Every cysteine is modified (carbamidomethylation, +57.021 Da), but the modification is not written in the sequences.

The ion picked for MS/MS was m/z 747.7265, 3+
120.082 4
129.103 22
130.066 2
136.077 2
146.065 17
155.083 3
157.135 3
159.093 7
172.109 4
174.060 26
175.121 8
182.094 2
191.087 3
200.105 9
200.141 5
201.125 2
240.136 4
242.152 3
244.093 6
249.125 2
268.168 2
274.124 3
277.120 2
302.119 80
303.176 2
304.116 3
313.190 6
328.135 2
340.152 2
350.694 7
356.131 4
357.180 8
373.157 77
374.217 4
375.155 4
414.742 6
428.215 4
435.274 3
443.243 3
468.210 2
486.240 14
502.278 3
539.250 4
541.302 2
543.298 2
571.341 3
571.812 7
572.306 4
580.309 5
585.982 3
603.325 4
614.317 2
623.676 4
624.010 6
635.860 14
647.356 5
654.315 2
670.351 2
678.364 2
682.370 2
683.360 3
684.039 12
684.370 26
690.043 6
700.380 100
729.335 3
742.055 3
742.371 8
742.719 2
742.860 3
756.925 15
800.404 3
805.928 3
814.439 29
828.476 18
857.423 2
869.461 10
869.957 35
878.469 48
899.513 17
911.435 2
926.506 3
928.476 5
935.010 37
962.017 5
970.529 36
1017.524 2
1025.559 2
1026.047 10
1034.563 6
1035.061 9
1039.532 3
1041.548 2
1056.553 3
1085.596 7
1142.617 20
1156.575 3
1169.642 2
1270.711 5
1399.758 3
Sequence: [Acetyl]-MQAIQDIEKGWAKPTQAQR
How sure: 99%
Modified residues: acetylation on the N-terminus
Molecular formula: C97H157N29O30S
Calculated mass: 2240.1372 Da
Intensity explained: 82%
Protein match: Sorting nexin-31 (SNX31, Q8N9S9)
Location: 226-244
Order taken from the database: A17-Q18
Fragment annotation: 146.07 a1, 159.09 imm. W, 172.11 QA-CO internal, 174.06 b1, 175.12 y1, 200.11 QA internal, 200.14 AK internal, 242.15 IQ internal, 244.09 QD internal, 274.12 a2, 302.12 b2, 313.19 QAI internal, 350.69 y6^2+, 356.13 b3-NH3, 357.18 IQD internal, 373.16 b3, 374.22 y3, 414.74 y7^2+, 428.22 AIQD internal, 443.24 KGWA internal, 486.24 b4, 502.28 y4, 543.30 y9^2+, 571.81 y10^2+, 603.33 y5, 623.68 y16^3+, 624.01 y16^3+ isotope, 635.86 y11^2+, 647.36 y17^3+, 682.37 y6-H2O, 683.36 y6-NH3, 690.04 y18^3+, 700.38 y6, 729.34 b6, 742.06 parent-NH3^3+, 756.93 y13^2+, 805.93 y14-NH3^2+, 814.44 y14^2+, 828.48 y7, 869.46 y15-H2O^2+, 869.96 y15-NH3^2+, 878.47 y15^2+, 899.51 y8, 926.51 y16-NH3^2+, 935.01 y16^2+, 962.02 y17-NH3^2+, 970.53 y17^2+, 1025.56 y18-H2O^2+, 1026.05 y18-NH3^2+, 1034.56 y18^2+, 1035.06 y18^2+ isotope, 1085.60 y9, 1142.62 y10, 1156.58 b10, 1270.71 y11, 1399.76 y12

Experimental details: The sample derives from Homo sapiens. Precursors were fragmented using HCD.